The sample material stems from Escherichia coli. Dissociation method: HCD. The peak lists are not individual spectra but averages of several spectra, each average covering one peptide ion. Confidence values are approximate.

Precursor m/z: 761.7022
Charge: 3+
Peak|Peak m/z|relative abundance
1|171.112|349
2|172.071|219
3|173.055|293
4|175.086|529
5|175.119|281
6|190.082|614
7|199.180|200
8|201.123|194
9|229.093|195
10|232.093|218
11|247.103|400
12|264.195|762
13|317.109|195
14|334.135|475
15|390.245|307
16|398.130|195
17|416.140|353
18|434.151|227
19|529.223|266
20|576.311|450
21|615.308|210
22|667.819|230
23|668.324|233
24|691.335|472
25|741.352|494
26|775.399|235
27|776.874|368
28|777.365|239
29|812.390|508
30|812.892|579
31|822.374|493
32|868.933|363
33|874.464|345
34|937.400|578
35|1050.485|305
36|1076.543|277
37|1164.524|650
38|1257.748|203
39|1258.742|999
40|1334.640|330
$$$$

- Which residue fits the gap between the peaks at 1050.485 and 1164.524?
  Here the gap is 114.039, a match for asparagine (N) with its residue mass of 114.043.

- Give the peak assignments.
  int GI = 171.11, y1 = 175.12, b3 = 232.09, y3 = 390.25, b5-H2O = 416.14, b5 = 434.15, b6-H2O = 529.22, y5 = 576.31, y12++ = 667.82, y12++ 13C = 668.32, y6 = 691.34, y13++ = 741.35, y14++ = 776.87, y14++ 13C = 777.37, y15++ = 812.39, y15++ 13C = 812.89, y7 = 822.37, y16++ = 868.93, y8 = 937.40, y9 = 1050.49, y10 = 1164.52, y12 = 1334.64

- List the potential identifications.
  SGSSDLLAAFGINLDMN[+0.9840]ADKSR [0.99]

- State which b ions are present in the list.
  b3 and b5.